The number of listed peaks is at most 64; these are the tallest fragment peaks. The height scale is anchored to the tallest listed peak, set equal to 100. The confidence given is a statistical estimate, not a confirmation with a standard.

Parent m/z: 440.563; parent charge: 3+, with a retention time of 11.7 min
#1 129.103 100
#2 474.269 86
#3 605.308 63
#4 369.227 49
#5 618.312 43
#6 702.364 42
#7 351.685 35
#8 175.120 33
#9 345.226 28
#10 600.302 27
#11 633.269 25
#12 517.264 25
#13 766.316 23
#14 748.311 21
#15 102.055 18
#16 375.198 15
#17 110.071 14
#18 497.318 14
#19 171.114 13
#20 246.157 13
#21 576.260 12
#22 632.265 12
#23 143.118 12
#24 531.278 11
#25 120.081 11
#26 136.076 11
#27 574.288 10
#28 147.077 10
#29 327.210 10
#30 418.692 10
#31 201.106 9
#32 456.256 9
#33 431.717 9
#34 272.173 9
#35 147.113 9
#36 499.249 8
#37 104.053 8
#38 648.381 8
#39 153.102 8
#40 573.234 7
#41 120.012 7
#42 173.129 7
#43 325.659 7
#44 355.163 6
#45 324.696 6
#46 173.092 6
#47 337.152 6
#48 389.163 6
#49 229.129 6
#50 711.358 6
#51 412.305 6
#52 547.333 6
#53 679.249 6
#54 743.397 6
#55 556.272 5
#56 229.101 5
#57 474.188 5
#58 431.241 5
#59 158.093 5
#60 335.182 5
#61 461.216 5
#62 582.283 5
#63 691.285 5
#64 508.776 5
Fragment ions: 175.120 y1 +R | 246.157 y2 +A | 345.226 y3 +V | 474.269 y4 +E | 605.308 y5 +M | 702.364 y6 +P | 351.685 y6^2 | 517.264 b5 | 618.312 b6 +T | 158.093 y1-NH3 | 229.129 y2-NH3 | 456.256 y4-H2O | 499.249 b5-H2O | 600.302 b6-H2O | 143.118 internal VA-CO | 171.114 internal VA | 173.092 internal TA | 201.106 internal PM-CO | 229.101 internal PM | 102.055 immonium E | 104.053 immonium M
Best match: KTATDTPMEVAR [very high]
Theoretical neutral mass: 1318.6551 Da
Intensity explained: 49%
Bond coverage: 7 of 11
Measured neutral mass: 1318.667 Da

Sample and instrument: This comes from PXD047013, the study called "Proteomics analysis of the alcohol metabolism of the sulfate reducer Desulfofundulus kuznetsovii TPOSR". Sampled organism(s): Desulfofundulus sp. TPOSR. Sample details: strain: TPOSR (DSM 110707); genome: GCF_011393055.1; material: cells; treatment: methanol (20 mM) as electron donor; time: mid-exponential phase. Peptides were produced with trypsin as the protease. Fragment spectra were generated by HCD and measured on Orbitrap Exploris 480.